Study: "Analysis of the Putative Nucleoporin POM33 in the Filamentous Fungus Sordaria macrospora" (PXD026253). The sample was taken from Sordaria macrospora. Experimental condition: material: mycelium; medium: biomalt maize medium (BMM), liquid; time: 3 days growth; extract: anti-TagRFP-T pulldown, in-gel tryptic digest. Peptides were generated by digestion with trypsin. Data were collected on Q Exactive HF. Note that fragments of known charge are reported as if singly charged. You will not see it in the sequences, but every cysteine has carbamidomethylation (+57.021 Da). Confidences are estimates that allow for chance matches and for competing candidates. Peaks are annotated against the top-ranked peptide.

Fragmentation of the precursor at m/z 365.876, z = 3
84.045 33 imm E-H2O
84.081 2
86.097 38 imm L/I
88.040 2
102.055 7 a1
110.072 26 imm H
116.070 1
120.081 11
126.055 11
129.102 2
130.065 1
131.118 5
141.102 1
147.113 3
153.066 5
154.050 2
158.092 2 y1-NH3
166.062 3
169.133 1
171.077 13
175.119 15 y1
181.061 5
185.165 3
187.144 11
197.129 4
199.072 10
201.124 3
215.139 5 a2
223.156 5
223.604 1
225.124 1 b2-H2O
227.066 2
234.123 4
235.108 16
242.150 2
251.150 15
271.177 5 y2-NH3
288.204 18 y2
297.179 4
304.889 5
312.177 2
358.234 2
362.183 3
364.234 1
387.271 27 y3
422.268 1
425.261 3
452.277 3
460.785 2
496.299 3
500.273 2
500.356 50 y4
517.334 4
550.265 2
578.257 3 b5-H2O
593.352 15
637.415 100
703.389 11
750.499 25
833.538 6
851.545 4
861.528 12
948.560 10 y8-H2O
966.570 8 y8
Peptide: ELEHSLVIR
Assignment confidence: strong
Matched intensity: 41%; Bonds covered: 5 of 8; Protein match: Uncharacterized protein (SMACR_05614, A0A8S8ZIQ9); Taxon: Sordaria macrospora; Order not fixed by the main ion series: L2-S5